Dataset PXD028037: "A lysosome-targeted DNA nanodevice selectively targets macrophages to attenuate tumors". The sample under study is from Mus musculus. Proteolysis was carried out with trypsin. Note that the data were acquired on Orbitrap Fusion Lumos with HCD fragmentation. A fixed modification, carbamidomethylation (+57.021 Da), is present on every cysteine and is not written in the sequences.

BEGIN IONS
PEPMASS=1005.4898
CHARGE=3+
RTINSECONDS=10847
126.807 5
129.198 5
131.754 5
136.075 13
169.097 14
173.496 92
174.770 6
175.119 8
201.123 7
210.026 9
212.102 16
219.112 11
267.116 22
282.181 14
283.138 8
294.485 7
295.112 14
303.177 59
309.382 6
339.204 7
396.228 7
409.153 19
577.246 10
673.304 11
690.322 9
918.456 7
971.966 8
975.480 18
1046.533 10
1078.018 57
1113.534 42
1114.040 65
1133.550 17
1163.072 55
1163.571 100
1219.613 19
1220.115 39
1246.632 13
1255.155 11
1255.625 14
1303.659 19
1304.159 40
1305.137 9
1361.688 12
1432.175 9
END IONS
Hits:
1) YMNPAIVAPDAFDIIDLSAGGQLTTDQR and a sodium ion in place of a proton (+21.982 Da), position not fixed by the fragments, probability 90%
Protein match: Ras GTPase-activating-like protein IQGAP1 (Iqgap1, Q9JKF1)
Species: Mus musculus
Neutral mass: 3013.448 Da
Peak annotations: 136.075 -> immonium Y, 169.097 -> internal-PA, 175.119 -> y1, 201.123 -> internal-LS, 212.102 -> internal-NP, 219.112 -> internal-AF, 267.116 -> a2, 282.181 -> internal-PAI, 283.138 -> internal-NPA, 295.112 -> b2, 303.177 -> y2, 409.153 -> b3, 577.246 -> b5, 673.304 -> b6-17, 690.322 -> b6, 918.456 -> y8, 971.966 -> y18^2+, 975.480 -> y9, 1046.533 -> y10, 1078.018 -> y20^2+, 1113.534 -> y21^2+, 1114.040 -> y21^2+ iso1, 1133.550 -> y11, 1163.072 -> y22^2+, 1163.571 -> y22^2+ iso1, 1219.613 -> y23^2+, 1220.115 -> y23^2+ iso1, 1246.632 -> y12, 1255.155 -> y24^2+, 1303.659 -> y25^2+, 1304.159 -> y25^2+ iso1, 1361.688 -> y13